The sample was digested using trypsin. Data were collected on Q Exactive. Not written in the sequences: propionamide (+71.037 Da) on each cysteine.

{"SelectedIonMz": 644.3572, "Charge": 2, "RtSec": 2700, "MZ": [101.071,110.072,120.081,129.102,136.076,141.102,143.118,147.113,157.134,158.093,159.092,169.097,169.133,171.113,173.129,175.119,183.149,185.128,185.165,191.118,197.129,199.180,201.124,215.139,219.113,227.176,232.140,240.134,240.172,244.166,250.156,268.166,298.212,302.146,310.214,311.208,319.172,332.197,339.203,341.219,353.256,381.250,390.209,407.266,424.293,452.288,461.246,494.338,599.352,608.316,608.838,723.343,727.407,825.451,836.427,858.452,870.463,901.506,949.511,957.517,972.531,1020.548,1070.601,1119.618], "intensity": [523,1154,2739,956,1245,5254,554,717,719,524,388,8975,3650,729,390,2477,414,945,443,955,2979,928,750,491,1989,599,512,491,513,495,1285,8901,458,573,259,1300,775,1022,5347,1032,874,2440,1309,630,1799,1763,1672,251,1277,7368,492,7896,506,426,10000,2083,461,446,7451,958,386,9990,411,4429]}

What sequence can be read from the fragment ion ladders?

Precursor m/z 644.3572, charge 2+, neutral mass 1286.700 Da.

Stepping through the y ions from the C-terminus, beginning from water plus a proton (19.018):
y1 175.119: +156.101 = R
y2 232.140: +57.021 = G
y3 319.172: +87.032 = S
y4 390.209: +71.037 = A
y5 461.246: +71.037 = A
y6 608.316: +147.070 = F
y7 723.343: +115.027 = D
y8 836.427: +113.084 = L/I
y9 949.511: +113.084 = L/I
y10 1020.548: +71.037 = A
y11 1119.618: +99.070 = V
Subtracting the last y ion from MH+: 168.09 = tentatively A + P, order unknown

In the b series, reading runs from the N-terminus and begins at a proton (1.007):
b2 169.097: +168.090 = tentatively A + P, order unknown
b3 268.166: +99.069 = V
b4 339.203: +71.037 = A
b5 452.288: +113.085 = L/I

These steps get as far as {168.090}VALLDFAASGR, leaving the gaps open. Mass does not tell L from I, so L stands for either.

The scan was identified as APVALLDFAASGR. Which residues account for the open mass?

The gap of 168.090 is AP, calculated 168.090.
Total: 1286.698 Da calculated, 1286.700 Da from the precursor.

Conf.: 99%
Assignments: 836.427 [y8]; 1020.548 [y10]; 169.097 [b2]; 268.166 [b3]; 723.343 [y7]; 949.511 [y9]; 608.316 [y6]; 339.203 [b4]; 141.102 [a2]; 1119.618 [y11]; 169.133 [PV-28 internal]; 197.129 [PV internal]; 120.081 [imm F]; 175.119 [y1]; 381.250 [PVAL internal]; 219.113 [FA internal]; 424.293 [a5]; 452.288 [b5]; 461.246 [y5]; 390.209 [y4]; 311.208 [a4]; 250.156 [b3-18]; 191.118 [FA-28 internal]; 185.128 [AL internal]; 199.180 [LL-28 internal]; 319.172 [y3]; 171.113 [VA internal]; 157.134 [AL-28 internal]; 227.176 [LL internal]; 302.146 [y3-17]; 143.118 [VA-28 internal]; 158.093 [y1-17]; 240.172 [a3]; 232.140 [y2]; 608.838 [y12^2]; 298.212 [ALL internal]; 494.338 [PVALL internal]